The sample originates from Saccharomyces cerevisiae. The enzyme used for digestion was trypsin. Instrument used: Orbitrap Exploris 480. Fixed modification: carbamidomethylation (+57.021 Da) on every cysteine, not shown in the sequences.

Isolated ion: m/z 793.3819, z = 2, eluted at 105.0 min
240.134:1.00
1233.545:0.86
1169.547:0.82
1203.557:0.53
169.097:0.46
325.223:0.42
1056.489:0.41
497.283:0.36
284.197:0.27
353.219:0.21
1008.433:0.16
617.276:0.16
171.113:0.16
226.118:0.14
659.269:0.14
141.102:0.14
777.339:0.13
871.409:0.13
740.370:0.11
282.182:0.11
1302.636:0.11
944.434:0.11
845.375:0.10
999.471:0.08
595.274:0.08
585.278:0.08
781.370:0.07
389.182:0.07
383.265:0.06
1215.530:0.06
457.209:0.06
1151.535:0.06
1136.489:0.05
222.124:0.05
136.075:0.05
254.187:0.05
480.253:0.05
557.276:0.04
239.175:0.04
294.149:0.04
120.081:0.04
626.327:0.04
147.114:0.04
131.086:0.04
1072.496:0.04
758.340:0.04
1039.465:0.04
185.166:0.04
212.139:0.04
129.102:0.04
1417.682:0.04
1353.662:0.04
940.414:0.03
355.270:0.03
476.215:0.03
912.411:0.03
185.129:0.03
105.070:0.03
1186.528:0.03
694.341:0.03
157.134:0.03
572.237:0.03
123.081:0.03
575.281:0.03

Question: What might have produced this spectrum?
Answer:
- APAIPQYSVSDYM(+15.99)K 99%

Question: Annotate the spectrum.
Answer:
  147.114 y(1)+
  294.149 y(2)+
  457.209 y(3)+
  572.237 y(4)+
  659.269 y(5)+
  758.340 y(6)+
  845.375 y(7)+
  1008.433 y(8)+
  1136.489 y(9)+
  1233.545 y(10)+
  617.276 y(10)++
  1417.682 y(12)+
  169.097 b(2)+
  240.134 b(3)+
  353.219 b(4)+
  129.102 y(1)-H2O+
  595.274 y(5)-CH4SO+
  694.341 y(6)-CH4SO+
  781.370 y(7)-CH4SO+
  944.434 y(8)-CH4SO+
  1072.496 y(9)-CH4SO+
  1169.547 y(10)-CH4SO+
  1215.530 y(10)-H2O+
  585.278 y(10)-CH4SO++
  1353.662 y(12)-CH4SO+
  222.124 b(3)-H2O+
  141.102 a(2)+
  212.139 a(3)+
  325.223 a(4)+
  157.134 int(AI-CO)
  185.129 int(AI)
  226.118 int(PQ)
  282.182 int(PAI)
  389.182 int(PQY)
  476.215 int(PQYS)
  575.281 int(PQYSV)
  136.075 immonium Y

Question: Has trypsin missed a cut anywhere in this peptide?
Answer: None present.